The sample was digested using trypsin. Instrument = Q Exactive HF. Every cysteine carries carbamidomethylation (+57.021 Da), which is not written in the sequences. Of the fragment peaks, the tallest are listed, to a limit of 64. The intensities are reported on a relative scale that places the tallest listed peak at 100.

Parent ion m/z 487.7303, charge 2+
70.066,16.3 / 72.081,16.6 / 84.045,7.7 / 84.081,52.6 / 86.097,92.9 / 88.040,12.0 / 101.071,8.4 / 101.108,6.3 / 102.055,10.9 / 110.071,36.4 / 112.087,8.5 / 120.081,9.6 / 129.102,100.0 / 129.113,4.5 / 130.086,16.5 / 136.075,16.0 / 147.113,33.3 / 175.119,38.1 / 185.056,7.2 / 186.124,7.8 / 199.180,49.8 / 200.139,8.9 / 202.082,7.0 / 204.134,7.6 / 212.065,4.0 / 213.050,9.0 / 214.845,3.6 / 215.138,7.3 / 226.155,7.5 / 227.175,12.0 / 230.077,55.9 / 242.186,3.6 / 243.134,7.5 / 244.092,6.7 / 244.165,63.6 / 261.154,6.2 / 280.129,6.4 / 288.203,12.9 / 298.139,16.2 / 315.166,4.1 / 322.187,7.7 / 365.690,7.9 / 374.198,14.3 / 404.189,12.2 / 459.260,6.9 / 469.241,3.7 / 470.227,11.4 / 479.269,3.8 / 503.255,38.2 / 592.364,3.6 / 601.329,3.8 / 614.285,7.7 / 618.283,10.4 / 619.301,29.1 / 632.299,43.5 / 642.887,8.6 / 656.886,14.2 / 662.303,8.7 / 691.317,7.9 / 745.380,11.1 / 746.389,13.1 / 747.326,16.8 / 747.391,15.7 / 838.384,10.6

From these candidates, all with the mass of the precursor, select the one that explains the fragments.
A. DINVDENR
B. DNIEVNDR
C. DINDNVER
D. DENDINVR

B - DNIEVNDR. Per candidate, the matched b and y ions number 2 for A, 6 for B, 2 for C and 2 for D.

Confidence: very strong
Assigned peaks: y1 at 175.119, y3 at 404.189, y4 at 503.255, y5 at 632.299, y6 at 745.380, b2 at 230.077, y5-18 at 614.285, b2-18 at 212.065, b2-17 at 213.050, a1 at 88.040, a2 at 202.082, a3 at 315.166, imm V at 72.081, imm E-18 at 84.045, imm L/I at 86.097, imm E at 102.055, imm R-17 at 112.087, imm R at 129.113